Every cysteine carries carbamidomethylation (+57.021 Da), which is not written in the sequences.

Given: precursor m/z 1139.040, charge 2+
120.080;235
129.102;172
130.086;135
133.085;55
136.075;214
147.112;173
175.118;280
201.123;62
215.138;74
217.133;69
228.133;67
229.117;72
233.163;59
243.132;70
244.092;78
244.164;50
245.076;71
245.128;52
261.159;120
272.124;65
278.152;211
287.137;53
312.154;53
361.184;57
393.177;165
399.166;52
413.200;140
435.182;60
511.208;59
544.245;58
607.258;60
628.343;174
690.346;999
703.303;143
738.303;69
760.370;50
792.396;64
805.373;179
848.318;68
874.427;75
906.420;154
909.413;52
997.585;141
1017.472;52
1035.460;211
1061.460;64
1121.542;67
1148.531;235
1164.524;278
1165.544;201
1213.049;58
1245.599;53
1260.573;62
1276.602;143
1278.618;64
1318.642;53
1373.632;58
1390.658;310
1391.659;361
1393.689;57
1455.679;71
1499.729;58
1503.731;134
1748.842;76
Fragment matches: Imm-F at 120.080, y(1)-H2O at 129.102, y(1)-NH3 at 130.086, y(1) at 147.112, int. SL at 201.123, int. LE-CO at 215.138, int. PF-CO at 217.133, int. LN at 228.133, int. DL at 229.117, int. FL-CO at 233.163, int. LE at 243.132, b(2) at 245.076, int. PF at 245.128, int. FL at 261.159, y(2) at 278.152, y(3) at 393.177, int. DPSL at 413.200, b(5)-H2O at 511.208, int. PSLDM at 544.245, y(6) at 690.346, y(7) at 805.373, y(15)++ at 874.427, y(8) at 906.420, y(9) at 1035.460, y(11) at 1276.602, y(13) at 1503.731
Best hit: EDLNGPFLNQLETDPSLDMK selected as M+1
Confidence in the match: highly likely, 90%
Other candidates: none in contention
Modifications: none | Molecular formula: C98H154N24O36S | Bonds covered: 11 of 19 | Species: Homo sapiens | Measured neutral mass: 2276.065 Da (M+1 peak) | Residues the ladder does not order: E1-D2, L3-G5, P6-F7, L8-N9, Q10-L11, P15-L17

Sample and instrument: The sample under study is from Homo sapiens. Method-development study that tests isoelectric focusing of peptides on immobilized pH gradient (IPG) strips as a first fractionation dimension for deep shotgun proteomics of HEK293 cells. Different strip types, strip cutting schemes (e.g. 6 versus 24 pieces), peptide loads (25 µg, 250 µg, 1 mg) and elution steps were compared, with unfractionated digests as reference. Sample details: run type: fraction series; strain: HEK293; material: cells; dose: 1 mg peptide; fraction: 01. The digesting enzyme was trypsin. For these spectra the fragmentation method was HCD.